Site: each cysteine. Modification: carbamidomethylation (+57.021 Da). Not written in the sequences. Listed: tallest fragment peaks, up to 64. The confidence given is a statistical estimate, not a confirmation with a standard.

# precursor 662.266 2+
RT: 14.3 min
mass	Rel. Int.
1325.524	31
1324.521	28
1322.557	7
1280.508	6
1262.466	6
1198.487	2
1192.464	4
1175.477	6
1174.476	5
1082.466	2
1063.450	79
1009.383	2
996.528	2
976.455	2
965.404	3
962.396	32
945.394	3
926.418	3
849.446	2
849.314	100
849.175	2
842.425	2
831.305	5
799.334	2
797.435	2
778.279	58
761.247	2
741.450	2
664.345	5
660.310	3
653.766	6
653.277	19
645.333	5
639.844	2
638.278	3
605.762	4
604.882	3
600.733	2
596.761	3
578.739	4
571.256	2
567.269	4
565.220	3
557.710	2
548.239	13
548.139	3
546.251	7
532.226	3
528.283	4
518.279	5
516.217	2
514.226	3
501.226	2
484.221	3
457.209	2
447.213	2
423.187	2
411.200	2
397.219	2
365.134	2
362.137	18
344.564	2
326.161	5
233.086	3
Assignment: METLADDDEER
Confidence: 0.99
PTMs: none
Molecular formula: C51H82N14O25S
Bond coverage: 6 of 10
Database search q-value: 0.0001
From protein: Large ribosomal subunit protein uL18 C-terminal eukaryotes domain-containing protein (PDIGIT_LOCUS5438, A0A9W4UAL3)
Taxon: Periconia digitata
Neutral mass: 1322.517 Da
What each peak is: 548.24 (y4) | 778.28 (y6) | 849.31 (y7) | 962.40 (y8) | 1063.45 (y9) | 532.23 (y9 2+) | 1192.46 (y10) | 596.76 (y10 2+) | 362.14 (b3) | 546.25 (b5) | 761.25 (y6-NH3) | 831.31 (y7-H2O) | 945.39 (y8-NH3) | 1174.48 (y10-H2O) | 1175.48 (y10-NH3) | 457.21 (b4-H2O) | 653.28 (p-H2O 2+) | 653.77 (p-NH3 2+)

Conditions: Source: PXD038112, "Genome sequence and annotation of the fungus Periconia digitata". Sample organism: Periconia digitata. Sample conditions: strain: Y3 (CNCM I-4278); material: mycelium. Protein cleavage by trypsin. Data acquired on timsTOF Pro.